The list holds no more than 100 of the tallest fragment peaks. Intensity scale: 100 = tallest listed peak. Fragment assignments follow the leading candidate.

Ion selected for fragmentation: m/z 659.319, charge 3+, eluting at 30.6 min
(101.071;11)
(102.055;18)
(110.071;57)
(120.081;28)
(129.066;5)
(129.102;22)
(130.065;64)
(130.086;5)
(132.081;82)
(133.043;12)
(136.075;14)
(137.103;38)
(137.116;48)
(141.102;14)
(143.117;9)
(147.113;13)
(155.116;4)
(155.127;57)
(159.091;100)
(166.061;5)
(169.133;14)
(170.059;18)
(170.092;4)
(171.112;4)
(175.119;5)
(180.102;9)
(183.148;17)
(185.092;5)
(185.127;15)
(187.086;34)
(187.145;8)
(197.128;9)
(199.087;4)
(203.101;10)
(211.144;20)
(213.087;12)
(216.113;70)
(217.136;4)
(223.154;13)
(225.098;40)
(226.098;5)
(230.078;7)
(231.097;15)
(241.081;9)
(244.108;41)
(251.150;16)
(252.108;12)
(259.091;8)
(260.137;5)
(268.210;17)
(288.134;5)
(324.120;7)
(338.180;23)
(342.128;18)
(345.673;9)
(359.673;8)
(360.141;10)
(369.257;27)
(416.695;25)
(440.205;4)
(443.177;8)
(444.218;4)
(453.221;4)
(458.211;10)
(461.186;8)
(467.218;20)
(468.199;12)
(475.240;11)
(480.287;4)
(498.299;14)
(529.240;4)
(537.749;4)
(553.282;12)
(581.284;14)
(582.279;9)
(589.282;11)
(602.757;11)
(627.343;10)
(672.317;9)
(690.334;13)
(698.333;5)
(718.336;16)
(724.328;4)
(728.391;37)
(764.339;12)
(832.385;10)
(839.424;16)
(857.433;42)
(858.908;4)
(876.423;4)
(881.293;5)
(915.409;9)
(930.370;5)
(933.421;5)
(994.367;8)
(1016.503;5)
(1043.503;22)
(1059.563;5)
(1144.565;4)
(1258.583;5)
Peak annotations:
m/z 102.06: imm E
m/z 110.07: imm H
m/z 137.12: y1-H2O+
m/z 155.13: y1+
m/z 159.09: imm W
m/z 203.10: internal ET-CO
m/z 213.09: internal ET-H2O
m/z 216.11: a2+
m/z 223.15: internal HI-CO
m/z 225.10: internal SH
m/z 226.10: b2-H2O+
m/z 231.10: internal ET
m/z 241.08: internal EE-H2O
m/z 244.11: b2+
m/z 251.15: internal HI
m/z 252.11: internal HN
m/z 259.09: internal EE
m/z 260.14: internal TW-CO
m/z 268.21: y2+
m/z 288.13: internal TW
m/z 338.18: internal SHI
m/z 342.13: internal ETE-H2O
m/z 359.67: b6++
m/z 360.14: internal ETE
m/z 369.26: y3+
m/z 416.70: b7++
m/z 440.21: a4+
m/z 458.21: b8-H2O++
m/z 461.19: internal TEET
m/z 467.22: b8++
m/z 468.20: b4+
m/z 475.24: internal SHIH
m/z 480.29: y4-H2O+
m/z 498.30: y4+
m/z 553.28: a5+
m/z 581.28: b5+
m/z 627.34: y5+
m/z 698.33: y11++
m/z 718.34: b6+
m/z 728.39: y6+
m/z 832.39: b7+
m/z 839.42: y7-H2O+
m/z 857.43: y7+
m/z 915.41: b8-H2O+
m/z 933.42: b8+
m/z 1043.50: y8+
m/z 1144.57: y9+
m/z 1258.58: y10+
Interpretation: GWSHIHNTWETEETLK[+8.0142] [secure, 99%]
Molecular formula: C82[13C]6H126N22[15N]2O28
Share of listed intensity explained: 59%
Species: Homo sapiens
Order taken from the database: G1-W2, S3-H4

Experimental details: Organism(s): Homo sapiens. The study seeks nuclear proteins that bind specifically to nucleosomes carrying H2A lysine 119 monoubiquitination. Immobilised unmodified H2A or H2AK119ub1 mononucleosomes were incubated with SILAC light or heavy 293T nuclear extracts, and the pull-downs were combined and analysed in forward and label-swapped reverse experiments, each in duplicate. Proteolytic enzyme: trypsin. The mass spectrometer used was Q Exactive, with HCD as the fragmentation method.